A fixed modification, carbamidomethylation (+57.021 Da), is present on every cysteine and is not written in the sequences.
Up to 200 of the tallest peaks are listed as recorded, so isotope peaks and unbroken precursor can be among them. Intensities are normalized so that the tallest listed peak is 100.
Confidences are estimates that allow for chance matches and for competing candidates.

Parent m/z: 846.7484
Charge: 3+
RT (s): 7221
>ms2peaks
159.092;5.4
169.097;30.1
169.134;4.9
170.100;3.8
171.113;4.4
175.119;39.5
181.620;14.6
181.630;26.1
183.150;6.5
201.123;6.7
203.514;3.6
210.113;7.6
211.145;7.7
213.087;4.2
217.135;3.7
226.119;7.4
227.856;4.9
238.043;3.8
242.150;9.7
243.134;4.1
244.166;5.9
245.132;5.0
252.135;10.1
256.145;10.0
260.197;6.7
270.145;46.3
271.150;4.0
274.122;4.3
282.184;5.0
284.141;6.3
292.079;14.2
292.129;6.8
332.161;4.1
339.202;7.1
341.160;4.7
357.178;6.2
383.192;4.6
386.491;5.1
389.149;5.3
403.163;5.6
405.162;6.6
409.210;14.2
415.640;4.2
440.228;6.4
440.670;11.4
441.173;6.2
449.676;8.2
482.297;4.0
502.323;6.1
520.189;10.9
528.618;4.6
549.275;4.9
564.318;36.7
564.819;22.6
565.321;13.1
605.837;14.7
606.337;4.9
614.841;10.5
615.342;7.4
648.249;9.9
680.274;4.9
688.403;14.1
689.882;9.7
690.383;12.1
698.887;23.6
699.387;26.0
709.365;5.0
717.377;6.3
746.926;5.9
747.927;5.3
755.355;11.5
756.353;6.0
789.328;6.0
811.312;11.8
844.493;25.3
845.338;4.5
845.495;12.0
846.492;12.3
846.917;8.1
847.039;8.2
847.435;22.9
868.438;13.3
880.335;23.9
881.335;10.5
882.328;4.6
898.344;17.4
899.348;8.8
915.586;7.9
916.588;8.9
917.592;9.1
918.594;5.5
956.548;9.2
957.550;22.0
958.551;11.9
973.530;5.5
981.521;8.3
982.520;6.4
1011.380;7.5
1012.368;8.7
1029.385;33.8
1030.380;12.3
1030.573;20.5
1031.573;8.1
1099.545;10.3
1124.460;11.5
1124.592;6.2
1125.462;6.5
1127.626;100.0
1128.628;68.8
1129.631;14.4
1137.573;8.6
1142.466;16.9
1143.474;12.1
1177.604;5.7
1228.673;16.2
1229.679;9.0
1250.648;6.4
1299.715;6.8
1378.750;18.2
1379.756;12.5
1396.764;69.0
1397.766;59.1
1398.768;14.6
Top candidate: MCLDQYSMLPATPWGVWEIIK 99%
Modifications: only the fixed ones
Molecular formula: C117H176N26O31S3
Theoretical neutral mass: 2537.2157 Da
Precursor mass error: +3.0 ppm
Share of listed intensity explained: 71%
Bonds covered: 16 of 20
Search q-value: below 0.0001
Residues whose order the peaks leave open: M1-C2, G15-V16, E18-I19, I20-K21
Matched peaks:
260.197  y2 +IK
502.323  y4 +EI
688.403  y5 +W
844.493  y7 +GV
1030.573  y8 +W
1127.626  y9 +P
564.318  y9++
1228.673  y10 +T
614.841  y10++
1299.715  y11 +A
1396.764  y12 +P
698.887  y12++
292.079  b2 +MC
405.162  b3 +L
520.189  b4 +D
648.249  b5 +Q
811.312  b6 +Y
898.344  b7 +S
1029.385  b8 +M
1142.466  b9 +L
605.837  y10-H2O++
1378.750  y12-H2O
689.882  y12-H2O++
880.335  b7-H2O
1011.380  b8-H2O
1012.368  b8-NH3
1124.460  b9-H2O
169.097  internal-PA
183.150  internal-LP-CO
211.145  internal-LP
217.135  internal-ML-CO
243.134  internal-EI
245.132  internal-ML
252.135  internal-PAT-H2O
256.145  internal-PW-CO
270.145  internal-PAT
274.122  internal-CL
282.184  internal-LPA
284.141  internal-PW
292.129  internal-QY
341.160  internal-PWG
357.178  internal-LDQ
389.149  internal-CLD
440.228  internal-PWGV
755.355  internal-PWGVWE
159.092  W immonium
170.100  internal-PA M+1
271.150  internal-PAT M+1
564.819  y9++ M+1
565.321  y9++ M+2
606.337  y10-H2O++ M+1
615.342  y10++ M+1
690.383  y12-H2O++ M+1
699.387  y12++ M+1
756.353  internal-PWGVWE M+1
845.495  y7 M+1
846.492  y7 M+2
881.335  b7-H2O M+1
899.348  b7 M+1
1030.380  b8 M+1
1031.573  y8 M+1
1125.462  b9-H2O M+1
1128.628  y9 M+1
1129.631  y9 M+2
1143.474  b9 M+1
1229.679  y10 M+1
1379.756  y12-H2O M+1
1397.766  y12 M+1
1398.768  y12 M+2

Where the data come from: Sample organism: Cricetulus griseus. Conditions of this sample: strain: CHO-K1GS (non-antibody producing); material: cell pellet; medium: CD FortiCHO with 4 mM L-glutamine; treatment: cycloheximide before harvest; dose: 100 µg/ml for 5 min; time: 96 h (exponential phase). The protease here was trypsin. MS instrument: Orbitrap Eclipse | fragmentation: HCD.